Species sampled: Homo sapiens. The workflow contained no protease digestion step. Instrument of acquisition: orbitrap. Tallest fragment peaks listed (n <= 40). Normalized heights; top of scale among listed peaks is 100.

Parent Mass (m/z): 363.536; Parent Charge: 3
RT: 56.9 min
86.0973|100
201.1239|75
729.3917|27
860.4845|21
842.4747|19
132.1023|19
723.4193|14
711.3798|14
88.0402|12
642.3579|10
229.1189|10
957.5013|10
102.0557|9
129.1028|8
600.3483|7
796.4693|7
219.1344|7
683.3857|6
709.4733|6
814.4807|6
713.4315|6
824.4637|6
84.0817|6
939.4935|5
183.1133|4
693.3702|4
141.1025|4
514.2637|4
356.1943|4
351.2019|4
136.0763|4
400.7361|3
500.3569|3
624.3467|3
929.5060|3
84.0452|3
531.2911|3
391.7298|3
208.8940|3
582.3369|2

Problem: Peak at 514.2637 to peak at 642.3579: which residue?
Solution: The step is 128.0942; lysine (K) has residue mass 128.0950 and matches it.

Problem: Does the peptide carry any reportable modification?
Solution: None.

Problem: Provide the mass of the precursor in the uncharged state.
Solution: A neutral mass of 1087.586 Da follows from (m/z − 1.00728) × 3.

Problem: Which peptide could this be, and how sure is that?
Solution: DLERKVESL - 0.99

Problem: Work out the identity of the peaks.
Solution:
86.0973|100 [imm(L/I)]
201.1239|75 [a(2)]
729.3917|27 [?]
860.4845|21 [y(7)]
842.4747|19 [y(7)-H2O]
132.1023|19 [y(1)]
723.4193|14 [b(6)-H2O]
711.3798|14 [?]
88.0402|12 [a(1)]
642.3579|10 [b(5)]
229.1189|10 [b(2)]
957.5013|10 [b(8)]
102.0557|9 [imm(E)]
129.1028|8 [?]
600.3483|7 [?]
796.4693|7 [?]
219.1344|7 [y(2)]
683.3857|6 [?]
709.4733|6 [?]
814.4807|6 [?]
713.4315|6 [y(6)-H2O]
824.4637|6 [?]
84.0817|6 [imm(K-NH3)]
939.4935|5 [b(8)-H2O]
183.1133|4 [?]
693.3702|4 [?]
141.1025|4 [?]
514.2637|4 [b(4)]
356.1943|4 [?]
351.2019|4 [?]
136.0763|4 [?]
400.7361|3 [?]
500.3569|3 [?]
624.3467|3 [b(5)-H2O]
929.5060|3 [a(8)]
84.0452|3 [imm(E-H2O)]
531.2911|3 [?]
391.7298|3 [?]
208.8940|3 [?]
582.3369|2 [?]

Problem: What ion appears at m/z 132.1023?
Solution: The ion y(1) accounts for m/z 132.1023: the last residue (L), charge 1+.

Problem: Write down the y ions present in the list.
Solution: y1, y2 and y7.